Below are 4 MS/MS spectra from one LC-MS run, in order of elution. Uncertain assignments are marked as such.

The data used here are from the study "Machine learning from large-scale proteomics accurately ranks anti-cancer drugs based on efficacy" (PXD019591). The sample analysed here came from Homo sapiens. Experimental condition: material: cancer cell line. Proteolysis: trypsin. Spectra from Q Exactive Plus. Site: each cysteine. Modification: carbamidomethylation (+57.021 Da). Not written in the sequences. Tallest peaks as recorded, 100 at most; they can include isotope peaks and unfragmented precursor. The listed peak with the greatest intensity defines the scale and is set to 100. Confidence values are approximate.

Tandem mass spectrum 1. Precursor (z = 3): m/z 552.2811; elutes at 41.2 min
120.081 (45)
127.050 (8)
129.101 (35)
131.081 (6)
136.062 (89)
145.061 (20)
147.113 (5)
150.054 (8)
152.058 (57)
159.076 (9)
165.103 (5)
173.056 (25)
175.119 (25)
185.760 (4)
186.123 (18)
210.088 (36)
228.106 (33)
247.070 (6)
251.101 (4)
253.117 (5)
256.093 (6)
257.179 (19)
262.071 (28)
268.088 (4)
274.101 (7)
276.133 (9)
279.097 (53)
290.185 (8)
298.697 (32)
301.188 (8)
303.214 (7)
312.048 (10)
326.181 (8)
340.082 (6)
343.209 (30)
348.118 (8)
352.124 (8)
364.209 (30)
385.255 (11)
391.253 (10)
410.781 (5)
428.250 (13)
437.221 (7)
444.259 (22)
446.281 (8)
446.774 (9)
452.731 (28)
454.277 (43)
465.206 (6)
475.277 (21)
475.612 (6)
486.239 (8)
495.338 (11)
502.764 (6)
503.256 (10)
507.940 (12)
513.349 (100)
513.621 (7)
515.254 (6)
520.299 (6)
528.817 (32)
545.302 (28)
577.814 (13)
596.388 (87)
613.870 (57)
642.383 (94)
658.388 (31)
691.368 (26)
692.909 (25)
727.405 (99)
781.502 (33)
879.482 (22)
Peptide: no confident match
Precursor neutral mass: 1653.821 Da

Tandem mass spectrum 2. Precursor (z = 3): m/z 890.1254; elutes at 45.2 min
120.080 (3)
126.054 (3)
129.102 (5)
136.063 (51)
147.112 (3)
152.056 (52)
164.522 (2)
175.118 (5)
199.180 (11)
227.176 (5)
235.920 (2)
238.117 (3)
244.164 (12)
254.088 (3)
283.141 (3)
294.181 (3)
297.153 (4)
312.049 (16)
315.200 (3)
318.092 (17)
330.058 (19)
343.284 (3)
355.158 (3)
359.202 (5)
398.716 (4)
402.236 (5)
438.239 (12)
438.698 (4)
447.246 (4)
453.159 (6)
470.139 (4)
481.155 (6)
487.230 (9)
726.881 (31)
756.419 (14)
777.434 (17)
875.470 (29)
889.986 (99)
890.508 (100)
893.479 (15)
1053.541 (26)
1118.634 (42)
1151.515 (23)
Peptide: unknown
Precursor neutral mass: 2667.354 Da

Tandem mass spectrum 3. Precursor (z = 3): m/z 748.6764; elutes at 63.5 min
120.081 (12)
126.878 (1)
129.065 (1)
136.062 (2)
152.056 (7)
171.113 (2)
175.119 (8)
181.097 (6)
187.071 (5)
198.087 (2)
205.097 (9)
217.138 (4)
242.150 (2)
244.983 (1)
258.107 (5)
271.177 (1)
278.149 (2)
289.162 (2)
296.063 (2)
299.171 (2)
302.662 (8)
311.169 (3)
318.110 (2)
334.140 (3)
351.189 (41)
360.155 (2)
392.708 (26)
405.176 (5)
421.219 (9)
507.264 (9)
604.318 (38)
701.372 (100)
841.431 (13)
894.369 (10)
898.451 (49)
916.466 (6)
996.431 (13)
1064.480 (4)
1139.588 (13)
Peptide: unknown
Precursor neutral mass: 2243.007 Da

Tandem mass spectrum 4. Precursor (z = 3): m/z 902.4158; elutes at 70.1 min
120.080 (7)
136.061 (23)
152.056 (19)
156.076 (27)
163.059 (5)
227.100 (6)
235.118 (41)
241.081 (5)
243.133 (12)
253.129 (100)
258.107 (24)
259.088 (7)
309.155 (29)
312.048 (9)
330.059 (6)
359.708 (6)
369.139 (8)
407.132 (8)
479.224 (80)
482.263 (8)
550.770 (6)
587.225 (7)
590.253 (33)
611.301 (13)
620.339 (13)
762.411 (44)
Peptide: not identified
Precursor neutral mass: 2704.226 Da